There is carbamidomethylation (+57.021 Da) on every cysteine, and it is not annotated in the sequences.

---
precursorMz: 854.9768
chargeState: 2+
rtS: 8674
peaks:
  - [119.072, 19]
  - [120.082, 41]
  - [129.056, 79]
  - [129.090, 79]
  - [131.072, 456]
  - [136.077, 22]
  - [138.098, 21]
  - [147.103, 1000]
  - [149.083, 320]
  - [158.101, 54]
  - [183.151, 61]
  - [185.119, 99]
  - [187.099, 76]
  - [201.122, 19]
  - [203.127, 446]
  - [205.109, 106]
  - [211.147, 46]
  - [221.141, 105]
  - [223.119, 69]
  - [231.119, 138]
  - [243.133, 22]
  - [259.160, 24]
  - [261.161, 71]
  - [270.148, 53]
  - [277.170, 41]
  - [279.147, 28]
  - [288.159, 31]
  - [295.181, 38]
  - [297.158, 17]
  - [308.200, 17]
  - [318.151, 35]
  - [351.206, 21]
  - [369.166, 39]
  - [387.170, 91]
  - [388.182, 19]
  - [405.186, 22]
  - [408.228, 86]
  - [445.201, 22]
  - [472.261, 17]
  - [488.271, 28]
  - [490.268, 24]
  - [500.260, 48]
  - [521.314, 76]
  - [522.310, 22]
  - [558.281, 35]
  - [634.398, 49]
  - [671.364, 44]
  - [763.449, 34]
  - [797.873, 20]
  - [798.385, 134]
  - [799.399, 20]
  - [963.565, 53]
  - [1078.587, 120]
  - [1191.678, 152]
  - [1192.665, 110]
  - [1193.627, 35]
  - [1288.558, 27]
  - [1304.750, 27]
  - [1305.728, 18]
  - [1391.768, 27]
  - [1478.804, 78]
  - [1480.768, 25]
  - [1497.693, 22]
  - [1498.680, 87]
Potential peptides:
#1 MVSSIIDSLEILFNK (prob. 99%)
Modified residues: none
Formula: C77H129N17O24S
Calculated monoisotopic mass: 1707.9117 Da
Error: +16.0 ppm
Explained intensity: 32%
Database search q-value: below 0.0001
From protein: Telomere-associated protein RIF1 (RIF1, Q5UIP0)
Taxon: Homo sapiens
Peaks accounted for:
  120.08 F immonium
  203.13 a2
  231.12 b2
  261.16 y2
  270.15 int(SSI-H2O)
  288.16 int(SSI)
  318.15 b3
  387.17 b4-H2O
  405.19 b4
  408.23 y3
  500.26 b5-H2O
  521.31 y4
  634.40 y5
  763.45 y6
  963.57 y8
  1078.59 y9
  1191.68 y10
  1304.75 y11
  1391.77 y12
  1478.80 y13

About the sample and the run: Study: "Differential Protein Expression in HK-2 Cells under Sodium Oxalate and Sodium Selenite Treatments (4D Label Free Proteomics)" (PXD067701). Sample organism: Homo sapiens. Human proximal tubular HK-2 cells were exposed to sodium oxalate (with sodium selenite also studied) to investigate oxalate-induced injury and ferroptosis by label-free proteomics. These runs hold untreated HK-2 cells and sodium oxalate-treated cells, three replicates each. Recorded for this sample: strain: HK-2; material: cells. Proteolysis was carried out with trypsin. Instrument: Q Exactive; fragmentation: HCD.